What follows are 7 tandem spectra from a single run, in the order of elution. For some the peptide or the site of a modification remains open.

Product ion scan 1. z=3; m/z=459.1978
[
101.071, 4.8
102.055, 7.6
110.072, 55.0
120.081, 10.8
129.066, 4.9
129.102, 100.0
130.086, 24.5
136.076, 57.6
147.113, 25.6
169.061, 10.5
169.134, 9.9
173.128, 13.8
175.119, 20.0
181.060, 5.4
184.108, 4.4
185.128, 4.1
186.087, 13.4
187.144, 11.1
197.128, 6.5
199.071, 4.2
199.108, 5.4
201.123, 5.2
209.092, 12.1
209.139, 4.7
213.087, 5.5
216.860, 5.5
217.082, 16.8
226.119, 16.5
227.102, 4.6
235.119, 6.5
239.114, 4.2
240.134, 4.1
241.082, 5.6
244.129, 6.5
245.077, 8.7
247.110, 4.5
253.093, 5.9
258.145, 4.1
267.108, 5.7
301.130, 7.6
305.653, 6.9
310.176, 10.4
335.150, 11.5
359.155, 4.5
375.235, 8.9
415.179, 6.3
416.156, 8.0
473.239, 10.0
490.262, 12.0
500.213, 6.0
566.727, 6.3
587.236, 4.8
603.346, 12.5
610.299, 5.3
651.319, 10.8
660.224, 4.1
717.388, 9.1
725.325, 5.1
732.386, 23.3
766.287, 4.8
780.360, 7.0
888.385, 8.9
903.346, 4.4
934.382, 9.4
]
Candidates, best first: unidentified

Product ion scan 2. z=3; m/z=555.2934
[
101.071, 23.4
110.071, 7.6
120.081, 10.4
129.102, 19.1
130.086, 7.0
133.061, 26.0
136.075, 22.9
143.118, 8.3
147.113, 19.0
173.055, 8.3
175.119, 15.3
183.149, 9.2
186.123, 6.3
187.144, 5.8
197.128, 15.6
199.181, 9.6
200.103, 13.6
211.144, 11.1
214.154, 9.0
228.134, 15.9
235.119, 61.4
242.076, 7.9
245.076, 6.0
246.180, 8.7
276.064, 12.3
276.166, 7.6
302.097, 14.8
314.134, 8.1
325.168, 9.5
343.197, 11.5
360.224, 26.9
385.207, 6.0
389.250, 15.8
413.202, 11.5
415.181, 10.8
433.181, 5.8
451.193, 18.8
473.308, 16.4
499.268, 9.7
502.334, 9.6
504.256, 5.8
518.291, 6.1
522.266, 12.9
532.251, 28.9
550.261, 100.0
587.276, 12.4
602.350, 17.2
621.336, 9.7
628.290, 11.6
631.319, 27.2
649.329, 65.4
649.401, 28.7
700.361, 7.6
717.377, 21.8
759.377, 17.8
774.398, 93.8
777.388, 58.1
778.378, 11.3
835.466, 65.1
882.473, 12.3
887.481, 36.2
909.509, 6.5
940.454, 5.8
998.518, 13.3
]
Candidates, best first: no confident match

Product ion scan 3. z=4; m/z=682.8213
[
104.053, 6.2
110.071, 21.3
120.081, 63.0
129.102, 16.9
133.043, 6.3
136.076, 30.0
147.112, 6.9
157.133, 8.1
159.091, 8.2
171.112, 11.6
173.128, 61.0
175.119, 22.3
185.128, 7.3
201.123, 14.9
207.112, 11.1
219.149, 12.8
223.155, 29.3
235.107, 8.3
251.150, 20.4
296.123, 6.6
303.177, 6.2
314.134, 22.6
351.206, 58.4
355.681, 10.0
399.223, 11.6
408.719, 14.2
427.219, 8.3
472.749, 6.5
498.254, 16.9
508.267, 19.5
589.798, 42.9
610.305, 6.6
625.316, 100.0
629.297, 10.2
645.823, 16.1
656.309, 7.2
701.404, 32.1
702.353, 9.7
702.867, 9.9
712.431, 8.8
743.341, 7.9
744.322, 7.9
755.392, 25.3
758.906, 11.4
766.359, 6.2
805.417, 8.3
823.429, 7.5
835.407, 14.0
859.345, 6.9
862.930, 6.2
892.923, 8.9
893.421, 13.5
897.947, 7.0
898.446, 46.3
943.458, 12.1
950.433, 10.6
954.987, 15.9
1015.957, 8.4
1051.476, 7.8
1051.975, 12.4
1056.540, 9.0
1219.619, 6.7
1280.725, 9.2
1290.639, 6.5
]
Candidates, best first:
1. SIPVDLAM[+15.9949]DDC[+57.0215]FVAYAQN[+0.9840]GEALRR	90%
PTMs: oxidation on M8, carbamidomethylation on C11 and deamidation on N18
Matched intensity: 50%
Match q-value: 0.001
Peaks accounted for: 175.119 y1, 701.404 y6, 351.206 y6(2+), 408.719 y7(2+), 472.749 y8(2+), 508.267 y9(2+), 589.798 y10(2+), 625.316 y11(2+), 201.123 b2, 173.128 a2, 157.133 internal LA-28, 171.112 internal VA, 185.128 internal LA, 207.112 internal AY-28, 235.107 internal AY, 399.223 internal VDLA, 104.053 imm M, 120.081 imm F, 133.043 imm C(cam), 136.076 imm Y

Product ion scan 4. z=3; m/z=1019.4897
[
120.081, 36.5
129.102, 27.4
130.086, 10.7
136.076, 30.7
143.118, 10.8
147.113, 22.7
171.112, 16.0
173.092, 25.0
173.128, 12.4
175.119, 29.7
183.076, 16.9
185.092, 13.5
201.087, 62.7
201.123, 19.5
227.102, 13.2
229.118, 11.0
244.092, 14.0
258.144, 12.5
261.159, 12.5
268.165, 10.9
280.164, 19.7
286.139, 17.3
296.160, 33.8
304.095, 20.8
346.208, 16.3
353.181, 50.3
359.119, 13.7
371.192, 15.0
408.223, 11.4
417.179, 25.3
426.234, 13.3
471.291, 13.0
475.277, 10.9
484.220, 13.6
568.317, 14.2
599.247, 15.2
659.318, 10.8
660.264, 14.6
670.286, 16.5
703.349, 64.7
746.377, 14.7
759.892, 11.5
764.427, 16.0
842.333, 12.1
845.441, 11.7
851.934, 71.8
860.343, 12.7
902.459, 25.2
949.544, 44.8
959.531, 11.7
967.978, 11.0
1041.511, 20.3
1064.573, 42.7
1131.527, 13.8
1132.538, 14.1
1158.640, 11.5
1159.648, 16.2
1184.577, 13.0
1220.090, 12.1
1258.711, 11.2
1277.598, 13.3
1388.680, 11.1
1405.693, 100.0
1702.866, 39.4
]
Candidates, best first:
1. EALGMDAGDIFM[+15.9949]TPALPEDN[+0.9840]GKGFTLAQK as its M+2 isotope	90%
PTMs: oxidation on M12 and deamidation on N20
Matched intensity: 65%
Peaks accounted for: 147.113 y1, 346.208 y3, 764.427 y7, 949.544 y9, 475.277 y9(2+), 1064.573 y10, 1405.693 y13, 703.349 y13(2+), 759.892 y14(2+), 967.978 y18(2+), 1041.511 y19(2+), 201.087 b2, 371.192 b4, 860.343 b9, 129.102 y1-18, 130.086 y1-17, 258.144 y2-17, 183.076 b2-18, 296.160 b3-18, 353.181 b4-18, 484.220 b5-18, 599.247 b6-18, 670.286 b7-18, 842.333 b9-18, 173.092 a2, 143.118 internal LG-28, 171.112 internal LG, 201.123 internal DI-28, 227.102 internal PE, 229.118 internal DI, 244.092 internal DAG, 261.159 internal IF, 286.139 internal GDI, 304.095 internal GMD, 359.119 internal DAGD, 417.179 internal LGMD, 120.081 imm F

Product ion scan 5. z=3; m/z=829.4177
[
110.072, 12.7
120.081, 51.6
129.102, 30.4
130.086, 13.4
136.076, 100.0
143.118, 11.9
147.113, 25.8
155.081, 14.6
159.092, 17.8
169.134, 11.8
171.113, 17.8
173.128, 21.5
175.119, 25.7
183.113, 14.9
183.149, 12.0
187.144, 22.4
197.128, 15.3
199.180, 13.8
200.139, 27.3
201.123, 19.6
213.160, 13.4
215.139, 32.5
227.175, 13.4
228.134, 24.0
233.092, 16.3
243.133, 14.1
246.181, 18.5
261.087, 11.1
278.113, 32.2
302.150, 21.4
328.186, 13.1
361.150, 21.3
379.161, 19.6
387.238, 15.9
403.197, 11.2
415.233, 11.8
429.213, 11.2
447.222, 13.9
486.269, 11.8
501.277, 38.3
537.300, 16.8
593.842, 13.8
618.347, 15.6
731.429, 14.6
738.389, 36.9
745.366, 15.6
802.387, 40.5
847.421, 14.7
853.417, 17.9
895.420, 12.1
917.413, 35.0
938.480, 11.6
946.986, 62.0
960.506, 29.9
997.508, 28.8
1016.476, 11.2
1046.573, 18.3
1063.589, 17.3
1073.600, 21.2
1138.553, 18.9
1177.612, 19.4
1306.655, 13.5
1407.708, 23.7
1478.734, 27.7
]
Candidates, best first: not identified

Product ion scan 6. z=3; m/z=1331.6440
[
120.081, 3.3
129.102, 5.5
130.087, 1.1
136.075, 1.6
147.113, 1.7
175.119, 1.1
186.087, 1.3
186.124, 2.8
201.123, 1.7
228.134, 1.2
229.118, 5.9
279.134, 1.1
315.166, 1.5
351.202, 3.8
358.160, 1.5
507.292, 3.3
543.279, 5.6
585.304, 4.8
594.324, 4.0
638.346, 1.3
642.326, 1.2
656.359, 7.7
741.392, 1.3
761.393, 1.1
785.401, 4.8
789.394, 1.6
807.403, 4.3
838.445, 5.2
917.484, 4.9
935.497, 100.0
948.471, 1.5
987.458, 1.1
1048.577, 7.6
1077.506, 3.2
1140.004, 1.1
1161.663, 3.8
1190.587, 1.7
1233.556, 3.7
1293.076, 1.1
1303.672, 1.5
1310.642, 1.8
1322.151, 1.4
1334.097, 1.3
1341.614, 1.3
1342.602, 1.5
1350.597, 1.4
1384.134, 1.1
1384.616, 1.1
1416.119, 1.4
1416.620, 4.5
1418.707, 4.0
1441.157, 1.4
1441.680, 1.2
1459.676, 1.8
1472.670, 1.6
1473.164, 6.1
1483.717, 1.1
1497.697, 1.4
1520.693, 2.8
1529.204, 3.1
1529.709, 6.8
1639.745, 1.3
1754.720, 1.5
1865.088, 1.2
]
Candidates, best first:
1. VEEGKIEYELLDGTMHEETFDFAM[+15.9949]LIPPFSGVGFK as its M+1 isotope	95%
PTMs: oxidation on M24
Matched intensity: 87%
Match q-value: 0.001
Peaks accounted for: 147.113 y1, 351.202 y3, 507.292 y5, 594.324 y6, 741.392 y7, 838.445 y8, 935.497 y9, 1048.577 y10, 1161.663 y11, 229.118 b2, 358.160 b3, 543.279 b5, 656.359 b6, 785.401 b7, 948.471 b8, 1077.506 b9, 1190.587 b10, 1303.672 b11, 1418.707 b12, 987.458 b17(2+), 1233.556 b21(2+), 1342.602 b23(2+), 1416.119 b24(2+), 1472.670 b25(2+), 1529.204 b26(2+), 129.102 y1-18, 130.087 y1-17, 917.484 y9-18, 638.346 b6-18, 1334.097 b23-17(2+), 1520.693 b26-17(2+), 201.123 a2, 186.124 internal GK, 315.166 internal EGK, 585.304 internal PPFSGV, 120.081 imm F, 136.075 imm Y, 1416.620 b24(2+) 13C, 1473.164 b25(2+) 13C, 1529.709 b26(2+) 13C

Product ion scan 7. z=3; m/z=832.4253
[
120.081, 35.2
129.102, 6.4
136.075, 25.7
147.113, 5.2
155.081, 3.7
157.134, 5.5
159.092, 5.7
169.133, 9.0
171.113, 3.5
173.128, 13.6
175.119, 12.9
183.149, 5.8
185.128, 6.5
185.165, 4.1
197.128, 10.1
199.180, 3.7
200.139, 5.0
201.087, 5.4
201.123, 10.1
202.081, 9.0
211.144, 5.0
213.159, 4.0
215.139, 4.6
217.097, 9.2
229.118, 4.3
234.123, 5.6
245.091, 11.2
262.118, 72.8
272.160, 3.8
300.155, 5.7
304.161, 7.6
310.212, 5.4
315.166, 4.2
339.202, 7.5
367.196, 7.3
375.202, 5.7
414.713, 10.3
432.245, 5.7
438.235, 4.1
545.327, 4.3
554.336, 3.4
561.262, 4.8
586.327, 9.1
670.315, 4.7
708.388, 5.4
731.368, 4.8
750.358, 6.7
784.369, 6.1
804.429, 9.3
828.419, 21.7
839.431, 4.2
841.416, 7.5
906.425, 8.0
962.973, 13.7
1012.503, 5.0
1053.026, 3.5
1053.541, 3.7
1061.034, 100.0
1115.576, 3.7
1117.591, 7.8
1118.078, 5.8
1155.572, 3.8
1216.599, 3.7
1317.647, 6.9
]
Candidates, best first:
1. FNIPVLMLIDTPGAYPGLGAEER with a sodium ion in place of a proton (+21.982 Da) (unlocalised)	90%
Peaks accounted for: 175.119 y1, 304.161 y2, 561.262 y5, 731.368 y7, 828.419 y8, 414.713 y8(2+), 1216.599 y12, 1317.647 y13, 784.369 y15(2+), 906.425 y17(2+), 962.973 y18(2+), 1012.503 y19(2+), 1061.034 y20(2+), 262.118 b2, 375.202 b3, 245.091 b2-17, 234.123 a2, 155.081 internal PG, 169.133 internal PV-28, 171.113 internal GL, 183.149 internal IP-28, 185.165 internal VL-28, 197.128 internal PV, 201.087 internal AE, 211.144 internal IP, 213.159 internal VL, 310.212 internal IPV, 554.336 internal PVLML, 120.081 imm F, 136.075 imm Y

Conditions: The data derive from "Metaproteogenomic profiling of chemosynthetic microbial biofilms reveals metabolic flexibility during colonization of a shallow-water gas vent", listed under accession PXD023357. The sample: organism: microbial mat metagenome (Epsilon- and Gammaproteobacteria); material: filamentous microbial biofilm; setting: shallow-water marine gas vent, about 3 m depth; extract: total protein, Laemmli buffer and urea, in-gel trypsin digest; method: label-free nanoLC-MS/MS, C18, Q Exactive HF, data-dependent acquisition. The protein sample was treated with trypsin for digestion.